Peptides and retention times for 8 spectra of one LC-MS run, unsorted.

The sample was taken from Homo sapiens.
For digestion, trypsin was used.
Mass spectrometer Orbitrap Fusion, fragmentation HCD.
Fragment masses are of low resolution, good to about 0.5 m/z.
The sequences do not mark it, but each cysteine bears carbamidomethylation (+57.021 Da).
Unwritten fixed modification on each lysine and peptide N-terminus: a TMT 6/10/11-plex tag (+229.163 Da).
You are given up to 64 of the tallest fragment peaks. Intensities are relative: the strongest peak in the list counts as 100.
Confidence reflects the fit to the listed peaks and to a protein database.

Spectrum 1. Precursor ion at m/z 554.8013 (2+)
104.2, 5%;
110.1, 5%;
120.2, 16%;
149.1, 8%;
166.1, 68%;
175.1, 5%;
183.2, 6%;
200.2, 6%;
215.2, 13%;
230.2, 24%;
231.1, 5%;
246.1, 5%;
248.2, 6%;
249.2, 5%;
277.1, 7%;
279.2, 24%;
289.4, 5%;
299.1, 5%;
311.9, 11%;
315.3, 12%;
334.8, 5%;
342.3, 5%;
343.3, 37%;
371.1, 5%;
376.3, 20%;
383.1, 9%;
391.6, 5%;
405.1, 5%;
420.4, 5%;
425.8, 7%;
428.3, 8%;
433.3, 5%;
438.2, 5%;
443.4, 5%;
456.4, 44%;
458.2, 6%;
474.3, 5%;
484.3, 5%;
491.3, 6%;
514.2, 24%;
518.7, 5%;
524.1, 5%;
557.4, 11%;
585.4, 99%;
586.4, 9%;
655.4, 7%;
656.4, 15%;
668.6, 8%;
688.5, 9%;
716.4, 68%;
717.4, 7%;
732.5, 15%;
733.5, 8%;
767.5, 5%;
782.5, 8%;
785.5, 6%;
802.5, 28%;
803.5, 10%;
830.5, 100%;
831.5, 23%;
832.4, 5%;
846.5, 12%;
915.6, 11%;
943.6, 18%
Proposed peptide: LLEMNLM[+15.9949]
Probability: 0.99
Not ruled out: n/a
Peak annotations: 104.2 = imm(M), 149.1 = y1-NH3, 166.1 = y1, 279.2 = y2, 315.3 = a1, 343.3 = b1, 428.3 = a2, 456.4 = b2, 557.4 = a3, 585.4 = b3, 586.4 = b3 isotope, 688.5 = a4, 716.4 = b4, 717.4 = b4 isotope, 802.5 = a5, 830.5 = b5, 831.5 = b5 isotope, 915.6 = a6, 943.6 = b6
tR = 119.9 min

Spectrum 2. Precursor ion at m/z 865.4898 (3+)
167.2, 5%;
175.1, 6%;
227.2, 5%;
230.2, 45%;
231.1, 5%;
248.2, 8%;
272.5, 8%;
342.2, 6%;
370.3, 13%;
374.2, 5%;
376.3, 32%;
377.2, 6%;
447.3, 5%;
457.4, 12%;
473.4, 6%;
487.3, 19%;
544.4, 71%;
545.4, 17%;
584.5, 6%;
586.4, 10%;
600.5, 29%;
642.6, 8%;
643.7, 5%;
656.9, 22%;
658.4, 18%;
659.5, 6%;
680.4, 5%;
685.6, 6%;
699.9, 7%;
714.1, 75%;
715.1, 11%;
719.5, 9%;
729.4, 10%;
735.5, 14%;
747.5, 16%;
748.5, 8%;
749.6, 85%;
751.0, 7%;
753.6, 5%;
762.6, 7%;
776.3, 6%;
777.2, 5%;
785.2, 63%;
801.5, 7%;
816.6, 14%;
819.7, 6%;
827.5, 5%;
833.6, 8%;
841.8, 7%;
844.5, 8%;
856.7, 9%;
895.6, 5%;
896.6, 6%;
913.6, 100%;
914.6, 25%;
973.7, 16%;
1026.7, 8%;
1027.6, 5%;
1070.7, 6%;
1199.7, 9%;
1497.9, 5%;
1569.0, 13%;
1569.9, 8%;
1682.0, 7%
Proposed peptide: CKPEPELNAAIPSANPAK
Probability: 0.99
Not ruled out: n/a
Peak annotations: 376.3 = y1, 377.2 = y1 isotope, 447.3 = y2, 457.4 = y7++, 487.3 = b4++, 544.4 = y3, 545.4 = y3 isotope, 600.5 = b6++, 656.9 = b7++, 658.4 = y4, 659.5 = y4 isotope, 714.1 = b8++, 719.5 = a2, 729.4 = y5, 747.5 = b2, 748.5 = b2 isotope, 749.6 = b9++, 785.2 = b10++, 816.6 = y6, 827.5 = b3-NH3, 841.8 = b11++, 844.5 = b3, 895.6 = y7-H2O, 896.6 = y7-NH3, 913.6 = y7, 914.6 = y7 isotope, 973.7 = b4, 1026.7 = y8, 1027.6 = y8 isotope, 1070.7 = b5, 1199.7 = b6, 1497.9 = b9, 1569.0 = b10, 1569.9 = b10 isotope, 1682.0 = b11
tR = 57.9 min

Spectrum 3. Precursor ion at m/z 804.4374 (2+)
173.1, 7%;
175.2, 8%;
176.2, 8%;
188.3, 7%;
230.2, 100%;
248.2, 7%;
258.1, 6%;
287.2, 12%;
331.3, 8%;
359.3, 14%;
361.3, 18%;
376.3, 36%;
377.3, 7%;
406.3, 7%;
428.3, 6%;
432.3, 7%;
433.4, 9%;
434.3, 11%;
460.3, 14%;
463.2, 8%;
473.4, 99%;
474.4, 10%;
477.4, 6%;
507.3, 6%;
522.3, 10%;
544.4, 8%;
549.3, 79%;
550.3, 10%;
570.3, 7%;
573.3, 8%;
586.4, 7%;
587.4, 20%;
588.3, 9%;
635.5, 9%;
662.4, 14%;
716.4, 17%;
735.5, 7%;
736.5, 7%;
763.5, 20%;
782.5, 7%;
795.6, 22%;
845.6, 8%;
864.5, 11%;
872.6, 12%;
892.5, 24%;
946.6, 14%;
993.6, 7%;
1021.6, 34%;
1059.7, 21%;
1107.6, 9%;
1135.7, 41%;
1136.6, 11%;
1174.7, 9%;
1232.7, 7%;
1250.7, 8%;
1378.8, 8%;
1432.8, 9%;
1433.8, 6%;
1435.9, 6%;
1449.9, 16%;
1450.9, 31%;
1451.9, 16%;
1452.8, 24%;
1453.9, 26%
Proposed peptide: GFDLTEENPK
Probability: 0.99
Not ruled out: n/a
Peak annotations: 287.2 = b1, 359.3 = y1-NH3, 376.3 = y1, 377.3 = y1 isotope, 406.3 = a2, 434.3 = b2, 473.4 = y2, 474.4 = y2 isotope, 549.3 = b3, 550.3 = b3 isotope, 587.4 = y3, 588.3 = y3 isotope, 662.4 = b4, 716.4 = y4, 735.5 = a5, 763.5 = b5, 795.6 = precursor-H2O++, 845.6 = y5, 892.5 = b6, 946.6 = y6, 993.6 = a7, 1021.6 = b7, 1059.7 = y7, 1107.6 = a8, 1135.7 = b8, 1136.6 = b8 isotope, 1174.7 = y8, 1232.7 = b9
tR = 58.0 min

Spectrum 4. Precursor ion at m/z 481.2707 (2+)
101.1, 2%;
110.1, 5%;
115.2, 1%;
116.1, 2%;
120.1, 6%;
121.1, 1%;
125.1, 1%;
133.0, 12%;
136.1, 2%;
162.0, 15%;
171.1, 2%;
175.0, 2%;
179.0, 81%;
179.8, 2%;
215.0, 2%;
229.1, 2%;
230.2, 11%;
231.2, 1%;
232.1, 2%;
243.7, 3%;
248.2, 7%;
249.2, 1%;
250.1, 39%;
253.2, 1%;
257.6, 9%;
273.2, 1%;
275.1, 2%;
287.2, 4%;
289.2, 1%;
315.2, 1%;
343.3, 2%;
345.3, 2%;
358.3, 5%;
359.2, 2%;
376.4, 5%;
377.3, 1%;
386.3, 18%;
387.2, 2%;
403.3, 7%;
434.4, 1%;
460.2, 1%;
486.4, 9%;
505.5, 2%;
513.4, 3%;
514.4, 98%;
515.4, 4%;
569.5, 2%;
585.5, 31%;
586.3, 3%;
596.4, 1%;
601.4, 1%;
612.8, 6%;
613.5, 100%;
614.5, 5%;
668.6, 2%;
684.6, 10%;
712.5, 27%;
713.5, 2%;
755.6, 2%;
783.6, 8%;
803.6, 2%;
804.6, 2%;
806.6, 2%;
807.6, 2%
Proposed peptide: GVQVVAC
Probability: 0.99
Not ruled out: n/a
Peak annotations: 162.0 = y1-NH3, 179.0 = y1, 250.1 = y2, 287.2 = b1, 358.3 = a2, 386.3 = b2, 387.2 = b2 isotope, 486.4 = a3, 514.4 = b3, 515.4 = b3 isotope, 585.5 = a4, 613.5 = b4, 614.5 = b4 isotope, 684.6 = a5, 712.5 = b5, 713.5 = b5 isotope, 783.6 = b6
tR = 37.1 min

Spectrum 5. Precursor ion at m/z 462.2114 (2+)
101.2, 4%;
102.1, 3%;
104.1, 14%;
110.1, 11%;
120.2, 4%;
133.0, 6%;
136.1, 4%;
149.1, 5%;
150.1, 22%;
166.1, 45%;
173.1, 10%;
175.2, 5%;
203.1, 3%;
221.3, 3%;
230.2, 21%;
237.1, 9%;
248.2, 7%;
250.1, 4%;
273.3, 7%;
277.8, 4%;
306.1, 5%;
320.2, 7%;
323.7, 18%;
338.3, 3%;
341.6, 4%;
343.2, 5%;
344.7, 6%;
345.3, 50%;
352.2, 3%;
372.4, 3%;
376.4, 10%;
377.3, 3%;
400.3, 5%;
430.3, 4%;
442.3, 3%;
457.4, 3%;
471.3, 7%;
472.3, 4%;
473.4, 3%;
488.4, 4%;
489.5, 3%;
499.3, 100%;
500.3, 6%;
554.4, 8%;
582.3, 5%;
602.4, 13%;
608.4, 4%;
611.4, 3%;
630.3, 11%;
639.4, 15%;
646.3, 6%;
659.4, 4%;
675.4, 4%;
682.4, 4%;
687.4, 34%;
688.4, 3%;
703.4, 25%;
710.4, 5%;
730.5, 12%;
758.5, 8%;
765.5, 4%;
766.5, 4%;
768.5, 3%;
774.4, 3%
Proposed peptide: DPGM[+15.9949]GAM
Probability: 0.99
Not ruled out: n/a
Peak annotations: 104.1 = imm(M), 150.1 = y1, 203.1 = y2-H2O, 221.3 = y2, 345.3 = b1, 442.3 = b2, 471.3 = a3, 499.3 = b3, 500.3 = b3 isotope, 646.3 = b4, 703.4 = b5, 774.4 = b6
tR = 34.7 min

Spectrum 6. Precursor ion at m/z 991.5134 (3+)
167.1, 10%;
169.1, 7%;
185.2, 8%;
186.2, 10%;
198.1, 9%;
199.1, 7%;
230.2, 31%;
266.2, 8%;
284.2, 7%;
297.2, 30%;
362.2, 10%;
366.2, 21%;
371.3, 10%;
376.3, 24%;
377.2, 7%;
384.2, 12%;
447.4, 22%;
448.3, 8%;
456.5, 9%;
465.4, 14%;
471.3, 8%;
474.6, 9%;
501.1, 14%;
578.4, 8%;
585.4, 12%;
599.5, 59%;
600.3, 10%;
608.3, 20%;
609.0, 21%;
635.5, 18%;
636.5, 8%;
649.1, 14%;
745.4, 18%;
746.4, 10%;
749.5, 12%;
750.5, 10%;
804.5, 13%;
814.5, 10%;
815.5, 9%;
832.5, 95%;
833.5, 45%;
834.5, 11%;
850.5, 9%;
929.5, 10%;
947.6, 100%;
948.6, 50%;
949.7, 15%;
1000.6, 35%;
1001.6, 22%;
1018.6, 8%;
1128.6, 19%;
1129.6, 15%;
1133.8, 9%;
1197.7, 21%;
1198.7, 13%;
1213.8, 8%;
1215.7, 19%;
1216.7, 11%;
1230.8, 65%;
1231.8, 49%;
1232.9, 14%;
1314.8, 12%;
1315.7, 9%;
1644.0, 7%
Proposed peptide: PGSNCSPAQSVLSEVPSVPTNGMAK
Probability: 0.99
Not ruled out: n/a
Peak annotations: 376.3 = y1, 377.2 = y1 isotope, 384.2 = b2, 447.4 = y2, 448.3 = y2 isotope, 465.4 = b7++ or y7-H2O++, 471.3 = b3, 474.6 = y7++, 578.4 = y3, 585.4 = b4, 608.3 = b10++, 635.5 = y4, 636.5 = y4 isotope, 745.4 = b5, 746.4 = b5 isotope, 749.5 = y5, 804.5 = a6, 814.5 = b6-H2O, 832.5 = b6, 833.5 = b6 isotope, 850.5 = y6, 929.5 = b7, 947.6 = y7, 948.6 = y7 isotope, 1000.6 = b8, 1001.6 = b8 isotope, 1128.6 = b9, 1129.6 = b9 isotope, 1133.8 = y9, 1197.7 = b10-H2O, 1198.7 = b10-H2O isotope, 1213.8 = y10-NH3, 1215.7 = b10, 1216.7 = b10 isotope, 1230.8 = y10, 1231.8 = y10 isotope, 1314.8 = b11 or y24-H2O++, 1644.0 = b14
tR = 93.8 min

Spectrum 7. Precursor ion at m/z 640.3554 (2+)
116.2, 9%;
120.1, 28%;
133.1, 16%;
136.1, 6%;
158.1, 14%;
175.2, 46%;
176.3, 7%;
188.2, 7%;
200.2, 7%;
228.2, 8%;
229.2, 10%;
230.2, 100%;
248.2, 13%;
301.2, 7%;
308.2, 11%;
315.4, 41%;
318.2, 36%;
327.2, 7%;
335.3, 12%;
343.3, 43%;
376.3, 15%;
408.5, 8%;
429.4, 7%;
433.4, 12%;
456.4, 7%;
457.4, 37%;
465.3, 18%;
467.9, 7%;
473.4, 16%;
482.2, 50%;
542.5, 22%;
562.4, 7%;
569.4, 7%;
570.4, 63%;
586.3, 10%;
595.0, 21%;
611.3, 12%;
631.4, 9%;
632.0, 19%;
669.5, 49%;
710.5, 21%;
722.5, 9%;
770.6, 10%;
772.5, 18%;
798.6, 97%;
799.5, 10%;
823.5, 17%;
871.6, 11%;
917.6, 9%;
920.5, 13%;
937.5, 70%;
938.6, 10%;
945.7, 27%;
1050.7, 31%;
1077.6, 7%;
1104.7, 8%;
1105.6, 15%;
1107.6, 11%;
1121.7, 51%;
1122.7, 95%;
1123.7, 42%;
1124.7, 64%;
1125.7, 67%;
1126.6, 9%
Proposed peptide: INLVEFCR
Probability: 0.99
Not ruled out: n/a
Peak annotations: 120.1 = imm(F), 158.1 = y1-NH3, 175.2 = y1, 315.4 = a1, 318.2 = y2-NH3, 335.3 = y2, 343.3 = b1, 429.4 = a2, 457.4 = b2, 465.3 = y3-NH3, 482.2 = y3, 542.5 = a3, 570.4 = b3, 611.3 = y4, 631.4 = precursor-H2O++, 669.5 = b4, 710.5 = y5, 770.6 = a5, 798.6 = b5, 799.5 = b5 isotope, 823.5 = y6, 917.6 = a6, 920.5 = y7-NH3, 937.5 = y7, 938.6 = y7 isotope, 945.7 = b6, 1077.6 = a7, 1105.6 = b7
tR = 73.0 min

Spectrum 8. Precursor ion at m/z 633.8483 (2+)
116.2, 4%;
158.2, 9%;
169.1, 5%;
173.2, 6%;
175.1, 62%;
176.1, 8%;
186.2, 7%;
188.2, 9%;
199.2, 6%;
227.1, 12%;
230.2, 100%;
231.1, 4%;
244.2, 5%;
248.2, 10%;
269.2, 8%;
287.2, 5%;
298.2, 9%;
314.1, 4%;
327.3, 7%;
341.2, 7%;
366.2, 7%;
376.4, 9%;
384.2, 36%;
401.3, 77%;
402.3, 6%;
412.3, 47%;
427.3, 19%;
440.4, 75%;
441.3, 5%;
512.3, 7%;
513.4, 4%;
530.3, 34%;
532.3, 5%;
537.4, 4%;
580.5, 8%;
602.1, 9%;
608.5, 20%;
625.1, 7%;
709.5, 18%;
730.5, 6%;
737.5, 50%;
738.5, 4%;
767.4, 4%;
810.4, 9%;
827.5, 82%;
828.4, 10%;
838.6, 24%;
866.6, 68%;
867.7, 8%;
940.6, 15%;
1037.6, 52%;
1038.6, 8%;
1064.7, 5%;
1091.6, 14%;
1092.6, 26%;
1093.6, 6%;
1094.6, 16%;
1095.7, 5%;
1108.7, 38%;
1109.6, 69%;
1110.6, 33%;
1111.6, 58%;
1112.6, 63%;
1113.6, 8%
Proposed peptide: PLPAEEPER
Probability: 0.99
Not ruled out: n/a
Peak annotations: 158.2 = y1-NH3, 175.1 = y1, 287.2 = y2-NH3, 327.3 = b1, 384.2 = y3-NH3, 401.3 = y3, 402.3 = y3 isotope, 412.3 = a2, 440.4 = b2, 441.3 = b2 isotope, 512.3 = y4-H2O, 530.3 = y4, 537.4 = b3, 580.5 = a4, 608.5 = b4, 625.1 = precursor-H2O++, 709.5 = a5, 730.5 = y6, 737.5 = b5, 738.5 = b5 isotope, 810.4 = y7-NH3, 827.5 = y7, 828.4 = y7 isotope, 838.6 = a6, 866.6 = b6, 867.7 = b6 isotope, 940.6 = y8, 1064.7 = a8, 1092.6 = b8, 1093.6 = b8 isotope
tR = 23.8 min